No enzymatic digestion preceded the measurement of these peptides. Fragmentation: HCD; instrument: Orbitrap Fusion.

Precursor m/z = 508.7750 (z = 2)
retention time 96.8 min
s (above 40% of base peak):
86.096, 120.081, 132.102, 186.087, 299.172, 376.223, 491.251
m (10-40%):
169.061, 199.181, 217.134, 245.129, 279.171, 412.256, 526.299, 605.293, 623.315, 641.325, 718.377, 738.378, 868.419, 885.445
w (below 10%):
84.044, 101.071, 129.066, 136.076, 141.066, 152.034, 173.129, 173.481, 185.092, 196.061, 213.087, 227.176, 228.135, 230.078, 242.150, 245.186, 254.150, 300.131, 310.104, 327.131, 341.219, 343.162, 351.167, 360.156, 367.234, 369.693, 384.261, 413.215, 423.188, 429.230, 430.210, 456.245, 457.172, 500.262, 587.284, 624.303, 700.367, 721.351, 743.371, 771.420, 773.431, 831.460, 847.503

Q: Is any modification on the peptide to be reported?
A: No modifications to list.

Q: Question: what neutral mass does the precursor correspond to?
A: 1015.535 Da. Working: subtract the proton mass 1.00728 from the m/z, then multiply by 2.

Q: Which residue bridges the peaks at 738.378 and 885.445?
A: Observed difference: 147.067. Matching residue: phenylalanine (F). Residue mass: 147.068.

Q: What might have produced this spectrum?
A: GQLLNDPFL
Confidence in the match: confident

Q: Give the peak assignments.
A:
  132.102 y1 +L
  279.171 y2 +F
  376.223 y3 +P
  491.251 y4 +D
  605.293 y5 +N
  718.377 y6 +L
  831.460 y7 +L
  186.087 b2 +GQ
  299.172 b3 +L
  412.256 b4 +L
  526.299 b5 +N
  641.325 b6 +D
  738.378 b7 +P
  885.445 b8 +F
  587.284 y5-H2O
  700.367 y6-H2O
  169.061 b2-NH3
  623.315 b6-H2O
  624.303 b6-NH3
  721.351 b7-NH3
  868.419 b8-NH3
  384.261 a4
  500.262 precursor-NH3++
  185.092 int. DP-CO
  199.181 int. LL-CO
  213.087 int. DP
  217.134 int. PF-CO
  227.176 int. LL
  228.135 int. LN
  230.078 int. ND
  242.150 int. QL
  245.129 int. PF
  327.131 int. NDP
  341.219 int. LLN
  343.162 int. LND
  360.156 int. DPF
  456.245 int. LLND
  84.044 Imm-Q-NH3
  86.096 Imm-L/I
  101.071 Imm-Q
  120.081 Imm-F

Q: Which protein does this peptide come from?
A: Cyclic AMP-responsive element-binding protein 3-like protein 2 (CREB3L2, Q70SY1), residues 49 to 57.